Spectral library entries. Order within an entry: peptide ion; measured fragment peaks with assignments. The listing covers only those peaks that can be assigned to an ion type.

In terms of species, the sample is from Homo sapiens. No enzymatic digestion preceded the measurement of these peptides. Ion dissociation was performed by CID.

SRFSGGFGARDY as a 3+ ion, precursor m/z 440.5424
```text
1. 182.0815 [9] = y1
2. 291.1377 [42] = y5²⁺
3. 361.1748 [33] = b7-H2O²⁺
4. 364.6722 [27] = y6²⁺
5. 370.1800 [44] = b7²⁺
6. 389.6851 [18] = b8-H2O²⁺
7. 393.1837 [5] = y7²⁺
8. 398.6907 [18] = b8²⁺
9. 425.2072 [15] = b9-H2O²⁺
10. 453.2093 [18] = y3
11. 512.2584 [10] = b10²⁺
12. 524.2474 [29] = y4
13. 535.2589 [7] = b5
14. 569.7749 [17] = b11²⁺
15. 581.2684 [100] = y5
16. 592.2844 [23] = b6
17. 739.3536 [30] = b7
```
Reliability: very strong

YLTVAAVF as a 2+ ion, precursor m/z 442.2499
```text
1. 120.0809 [2] = F immonium
2. 166.0864 [43] = y1
3. 249.1609 [2] = a2
4. 265.1547 [40] = y2
5. 277.1552 [2] = b2
6. 336.1918 [8] = y3
7. 378.2022 [2] = b3
8. 407.2292 [9] = y4
9. 459.2579 [3] = b4-H2O
10. 477.2710 [6] = b4
11. 506.2980 [2] = y5
12. 530.2988 [2] = b5-H2O
13. 548.3085 [8] = b5
14. 601.3358 [10] = b6-H2O
15. 607.3444 [2] = y6
16. 619.3456 [56] = b6
17. 690.4171 [1] = a7
18. 700.4039 [33] = b7-H2O
19. 718.4145 [100] = b7
```
Reliability: very strong

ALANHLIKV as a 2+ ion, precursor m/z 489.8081
```text
1. 157.1338 [9] = a2
2. 185.1287 [5] = b2
3. 229.1548 [3] = y2-NH3
4. 242.1862 [2] = internal-IK
5. 246.1813 [20] = y2
6. 256.1657 [2] = b3
7. 359.2655 [7] = y3
8. 389.2365 [2] = y7-NH3²⁺
9. 397.7478 [20] = y7²⁺
10. 431.2692 [9] = b8²⁺
11. 436.2294 [2] = internal-LANH
12. 454.2903 [9] = y8²⁺
13. 472.3481 [5] = y4
14. 507.2707 [5] = b5
15. 592.3582 [2] = a6
16. 603.3239 [2] = b6-NH3
17. 609.4088 [5] = y5
18. 620.3525 [18] = b6
19. 705.4456 [3] = a7
20. 715.4278 [3] = b7-H2O
21. 716.4097 [9] = b7-NH3
22. 723.4527 [12] = y6
23. 733.4367 [100] = b7
24. 794.4894 [34] = y7
25. 861.5319 [3] = b8
```
Reliability: very strong